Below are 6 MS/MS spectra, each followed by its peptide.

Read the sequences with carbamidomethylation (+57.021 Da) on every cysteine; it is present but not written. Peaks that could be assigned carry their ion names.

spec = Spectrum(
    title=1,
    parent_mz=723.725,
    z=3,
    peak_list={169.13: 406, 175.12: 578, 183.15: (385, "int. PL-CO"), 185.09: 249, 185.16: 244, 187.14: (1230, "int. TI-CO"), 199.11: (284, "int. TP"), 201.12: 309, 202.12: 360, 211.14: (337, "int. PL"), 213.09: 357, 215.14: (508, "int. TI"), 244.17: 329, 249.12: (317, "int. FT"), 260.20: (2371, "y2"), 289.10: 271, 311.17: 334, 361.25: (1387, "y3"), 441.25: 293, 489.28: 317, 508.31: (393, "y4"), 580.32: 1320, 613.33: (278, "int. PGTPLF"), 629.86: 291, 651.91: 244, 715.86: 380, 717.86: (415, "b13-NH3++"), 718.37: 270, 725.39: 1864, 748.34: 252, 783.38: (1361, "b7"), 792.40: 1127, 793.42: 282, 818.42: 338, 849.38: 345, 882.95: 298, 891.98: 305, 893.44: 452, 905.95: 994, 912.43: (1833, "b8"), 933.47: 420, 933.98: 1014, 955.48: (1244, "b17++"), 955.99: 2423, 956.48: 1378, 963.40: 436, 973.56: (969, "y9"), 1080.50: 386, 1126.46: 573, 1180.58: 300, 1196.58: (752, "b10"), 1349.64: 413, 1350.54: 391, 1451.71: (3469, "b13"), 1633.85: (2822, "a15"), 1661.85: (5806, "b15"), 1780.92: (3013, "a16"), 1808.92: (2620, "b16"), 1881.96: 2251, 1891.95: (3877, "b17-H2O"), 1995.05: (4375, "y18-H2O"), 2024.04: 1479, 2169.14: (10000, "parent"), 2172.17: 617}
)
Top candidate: RGHVFGEEQRPGTPLFTIK, probability 0.90
PTMs: none
Elemental formula: C98H153N29O27
Bond coverage: 7 of 18
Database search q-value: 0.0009

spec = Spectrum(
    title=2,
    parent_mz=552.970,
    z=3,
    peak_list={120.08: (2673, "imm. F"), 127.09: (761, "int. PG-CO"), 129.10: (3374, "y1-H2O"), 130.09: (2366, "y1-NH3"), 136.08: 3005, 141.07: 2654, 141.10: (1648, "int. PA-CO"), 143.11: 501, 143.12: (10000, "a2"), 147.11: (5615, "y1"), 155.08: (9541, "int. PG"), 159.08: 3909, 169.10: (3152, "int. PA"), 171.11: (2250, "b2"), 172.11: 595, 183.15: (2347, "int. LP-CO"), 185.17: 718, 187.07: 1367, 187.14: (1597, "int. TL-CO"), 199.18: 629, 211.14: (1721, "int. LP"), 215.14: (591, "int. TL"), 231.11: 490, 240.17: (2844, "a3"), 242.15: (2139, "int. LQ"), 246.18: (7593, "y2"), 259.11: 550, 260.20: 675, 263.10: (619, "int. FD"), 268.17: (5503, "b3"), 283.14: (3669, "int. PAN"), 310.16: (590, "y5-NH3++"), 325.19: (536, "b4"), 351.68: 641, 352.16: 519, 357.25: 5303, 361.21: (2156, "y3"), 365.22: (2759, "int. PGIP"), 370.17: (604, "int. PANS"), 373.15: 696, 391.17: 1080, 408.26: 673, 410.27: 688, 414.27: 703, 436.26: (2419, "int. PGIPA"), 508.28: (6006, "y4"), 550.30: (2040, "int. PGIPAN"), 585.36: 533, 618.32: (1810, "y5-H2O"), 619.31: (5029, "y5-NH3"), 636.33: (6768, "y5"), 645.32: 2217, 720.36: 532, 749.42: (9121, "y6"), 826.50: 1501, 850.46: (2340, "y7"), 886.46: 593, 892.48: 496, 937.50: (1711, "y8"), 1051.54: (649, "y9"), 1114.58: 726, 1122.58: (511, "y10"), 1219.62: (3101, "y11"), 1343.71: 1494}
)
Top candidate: GLPGIPANSTLQFDVK, probability 0.99
PTMs: none
Elemental formula: C75H121N19O23
Bond coverage: 14 of 15
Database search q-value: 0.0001

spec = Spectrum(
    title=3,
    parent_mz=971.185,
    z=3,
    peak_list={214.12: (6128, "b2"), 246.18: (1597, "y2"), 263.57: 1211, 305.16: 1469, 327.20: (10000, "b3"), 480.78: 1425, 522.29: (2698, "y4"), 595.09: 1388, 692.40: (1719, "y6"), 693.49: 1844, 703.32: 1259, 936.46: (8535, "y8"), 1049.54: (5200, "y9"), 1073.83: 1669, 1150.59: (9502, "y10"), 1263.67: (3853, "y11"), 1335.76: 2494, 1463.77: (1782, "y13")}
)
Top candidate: NVLIFDLGGGTFDVSLLTIEDGIFEVK, probability 0.90
PTMs: none
Elemental formula: C135H211N29O42
Bond coverage: 10 of 26
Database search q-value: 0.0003

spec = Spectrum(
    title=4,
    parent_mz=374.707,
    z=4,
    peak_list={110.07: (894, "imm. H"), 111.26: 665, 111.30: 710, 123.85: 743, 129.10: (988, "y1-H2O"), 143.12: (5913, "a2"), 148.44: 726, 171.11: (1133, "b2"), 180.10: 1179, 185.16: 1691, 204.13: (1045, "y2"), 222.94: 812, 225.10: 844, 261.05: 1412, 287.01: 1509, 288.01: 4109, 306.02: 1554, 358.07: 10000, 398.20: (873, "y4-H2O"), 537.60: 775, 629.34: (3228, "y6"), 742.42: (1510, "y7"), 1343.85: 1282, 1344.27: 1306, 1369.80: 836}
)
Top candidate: AVVLM[+15.9949]SHLGRPDGK, probability 0.90
PTMs: oxidation on M5
Elemental formula: C64H110N20O19S
Bond coverage: 4 of 13
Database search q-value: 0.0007

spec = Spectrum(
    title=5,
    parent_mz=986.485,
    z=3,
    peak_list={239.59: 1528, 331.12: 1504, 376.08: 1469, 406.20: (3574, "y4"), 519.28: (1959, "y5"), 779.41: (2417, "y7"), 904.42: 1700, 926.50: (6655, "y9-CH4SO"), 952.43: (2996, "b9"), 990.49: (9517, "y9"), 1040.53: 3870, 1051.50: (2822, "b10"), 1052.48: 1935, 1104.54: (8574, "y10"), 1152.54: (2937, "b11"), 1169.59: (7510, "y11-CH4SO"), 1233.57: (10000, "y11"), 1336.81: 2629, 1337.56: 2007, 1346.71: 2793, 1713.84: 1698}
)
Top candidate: GTLEGHNGWVTSLATSIENPNM[+15.9949]LLSGSR, probability 0.90
PTMs: oxidation on M22
Elemental formula: C125H201N37O44S
Bond coverage: 9 of 27
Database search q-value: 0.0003

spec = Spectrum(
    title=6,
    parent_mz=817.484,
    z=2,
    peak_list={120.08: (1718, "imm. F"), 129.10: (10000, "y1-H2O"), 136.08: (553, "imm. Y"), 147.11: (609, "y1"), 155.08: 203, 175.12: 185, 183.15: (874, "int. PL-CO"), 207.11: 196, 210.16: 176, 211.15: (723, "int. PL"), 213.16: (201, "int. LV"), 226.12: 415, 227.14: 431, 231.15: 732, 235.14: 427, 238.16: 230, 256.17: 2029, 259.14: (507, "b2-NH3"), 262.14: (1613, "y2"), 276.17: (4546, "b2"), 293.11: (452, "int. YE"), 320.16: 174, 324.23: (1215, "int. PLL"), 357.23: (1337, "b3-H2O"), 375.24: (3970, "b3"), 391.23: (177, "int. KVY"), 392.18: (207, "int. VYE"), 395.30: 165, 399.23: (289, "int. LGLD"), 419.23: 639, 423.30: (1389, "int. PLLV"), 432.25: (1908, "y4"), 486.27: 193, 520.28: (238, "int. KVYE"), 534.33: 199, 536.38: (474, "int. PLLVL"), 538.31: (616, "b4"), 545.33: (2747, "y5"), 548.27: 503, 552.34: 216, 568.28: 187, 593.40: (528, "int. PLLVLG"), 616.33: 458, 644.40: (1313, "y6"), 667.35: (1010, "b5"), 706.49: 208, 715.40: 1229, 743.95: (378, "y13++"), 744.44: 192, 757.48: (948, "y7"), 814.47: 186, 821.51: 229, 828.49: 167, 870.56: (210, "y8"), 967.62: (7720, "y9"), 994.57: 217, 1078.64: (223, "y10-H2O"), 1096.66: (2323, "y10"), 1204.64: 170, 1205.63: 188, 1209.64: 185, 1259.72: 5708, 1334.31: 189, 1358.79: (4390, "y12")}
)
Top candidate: FKVYEPLLVLGLDK, probability 0.99
PTMs: none
Elemental formula: C80H128N16O20
Bond coverage: 12 of 13
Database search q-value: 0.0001

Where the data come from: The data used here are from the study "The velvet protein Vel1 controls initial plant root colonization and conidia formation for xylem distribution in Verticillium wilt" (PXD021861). The sample was sourced from Verticillium dahliae JR2. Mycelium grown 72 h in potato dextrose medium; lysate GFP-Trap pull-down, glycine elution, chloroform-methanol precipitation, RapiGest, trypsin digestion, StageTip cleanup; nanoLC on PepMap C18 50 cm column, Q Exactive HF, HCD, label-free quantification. The protease here was trypsin. Mass spectrometer used: Q Exactive HF. Fragment m/z values are singly charged equivalents where a charge could be assigned, and as recorded otherwise.